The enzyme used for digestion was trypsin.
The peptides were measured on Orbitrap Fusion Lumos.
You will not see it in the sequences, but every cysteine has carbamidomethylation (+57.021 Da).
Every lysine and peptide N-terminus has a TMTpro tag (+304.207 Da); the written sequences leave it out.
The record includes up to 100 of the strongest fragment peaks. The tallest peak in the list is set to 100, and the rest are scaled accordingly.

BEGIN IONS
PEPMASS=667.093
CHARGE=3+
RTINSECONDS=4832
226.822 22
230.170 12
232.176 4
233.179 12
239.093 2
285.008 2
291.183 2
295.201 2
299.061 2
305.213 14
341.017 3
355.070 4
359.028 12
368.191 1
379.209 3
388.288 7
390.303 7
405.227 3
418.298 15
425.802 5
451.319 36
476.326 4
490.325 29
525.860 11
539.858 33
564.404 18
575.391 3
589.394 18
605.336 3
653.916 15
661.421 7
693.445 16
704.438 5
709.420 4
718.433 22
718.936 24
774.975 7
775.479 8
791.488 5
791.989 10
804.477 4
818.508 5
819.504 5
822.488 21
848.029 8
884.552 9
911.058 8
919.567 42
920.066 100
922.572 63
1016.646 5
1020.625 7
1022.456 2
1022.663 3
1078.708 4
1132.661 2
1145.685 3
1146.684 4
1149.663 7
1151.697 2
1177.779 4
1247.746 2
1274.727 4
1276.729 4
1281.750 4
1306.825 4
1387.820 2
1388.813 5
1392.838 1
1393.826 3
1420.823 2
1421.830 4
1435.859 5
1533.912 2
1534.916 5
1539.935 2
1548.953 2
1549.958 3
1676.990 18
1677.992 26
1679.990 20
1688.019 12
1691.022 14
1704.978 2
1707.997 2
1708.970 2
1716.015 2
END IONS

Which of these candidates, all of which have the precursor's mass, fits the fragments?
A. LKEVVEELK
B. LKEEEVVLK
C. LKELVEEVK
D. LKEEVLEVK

Answer: A, LKEVVEELK.

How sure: 0.99
Peak identities: intact tag = 305.213, a1 = 390.303, b1 = 418.298, b2 2+ = 425.802, y1 = 451.319, b3 2+ = 490.325, b4 2+ = 539.858, y2 = 564.404, b5 2+ = 589.394, b6 2+ = 653.916, p-NH3 3+ = 661.421, y3 = 693.445, b7 2+ = 718.433, b7 2+ M+1 = 718.936, b8 2+ = 774.975, b8 2+ M+1 = 775.479, y8 2+ = 791.488, y4-H2O = 804.477, y4 = 822.488, y6 = 1020.625, b4 = 1078.708, y7 = 1149.663, b5 = 1177.779, b6 = 1306.825, b7 = 1435.859, b8 = 1548.953, b8 M+1 = 1549.958